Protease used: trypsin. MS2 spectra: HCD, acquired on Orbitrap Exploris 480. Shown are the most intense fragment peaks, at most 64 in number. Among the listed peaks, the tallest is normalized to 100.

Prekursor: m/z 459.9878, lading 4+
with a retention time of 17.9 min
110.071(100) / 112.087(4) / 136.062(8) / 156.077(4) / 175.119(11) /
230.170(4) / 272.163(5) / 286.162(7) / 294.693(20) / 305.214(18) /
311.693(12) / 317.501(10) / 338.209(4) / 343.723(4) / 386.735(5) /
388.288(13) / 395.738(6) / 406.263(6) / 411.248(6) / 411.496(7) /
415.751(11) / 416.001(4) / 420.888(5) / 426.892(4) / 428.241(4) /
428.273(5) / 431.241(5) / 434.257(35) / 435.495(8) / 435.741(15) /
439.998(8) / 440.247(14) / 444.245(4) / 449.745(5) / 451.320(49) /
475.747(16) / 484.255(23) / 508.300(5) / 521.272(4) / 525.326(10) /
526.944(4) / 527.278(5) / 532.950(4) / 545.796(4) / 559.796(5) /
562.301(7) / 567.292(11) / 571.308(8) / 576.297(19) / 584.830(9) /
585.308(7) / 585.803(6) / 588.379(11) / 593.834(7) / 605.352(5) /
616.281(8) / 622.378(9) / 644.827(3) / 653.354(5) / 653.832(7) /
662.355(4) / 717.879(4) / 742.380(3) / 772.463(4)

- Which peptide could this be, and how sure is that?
  1. (+304.21)-EHGNRS(+79.97)PSHK(+304.21) | 99%

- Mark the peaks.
  451.320 -> y1; 588.379 -> y2; 294.693 -> y2^2+; 338.209 -> y3^2+; 772.463 -> y4; 386.735 -> y4^2+; 434.257 -> b1; 286.162 -> b2^2+; 742.380 -> b4; 449.745 -> b5^2+; 584.830 -> y8-H3PO4^2+; 653.354 -> y9-H3PO4^2+; 484.255 -> b6-H3PO4^2+; 576.297 -> b8-H3PO4^2+; 616.281 -> b8-H2O^2+; 644.827 -> b9-H3PO4^2+; 406.263 -> a1; 435.495 -> parent-H3PO4^4+; 110.071 -> immonium H; 112.087 -> immonium R-NH3; 305.214 -> tag ion

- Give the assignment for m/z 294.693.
  The ion observed at m/z 294.693 is y2^2+. It represents the last 2 residues (HK), charge 2+.

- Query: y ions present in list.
  y1, y2, y3 and y4.

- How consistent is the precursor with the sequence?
  Computed m/z 459.9895, giving -3.7 ppm error.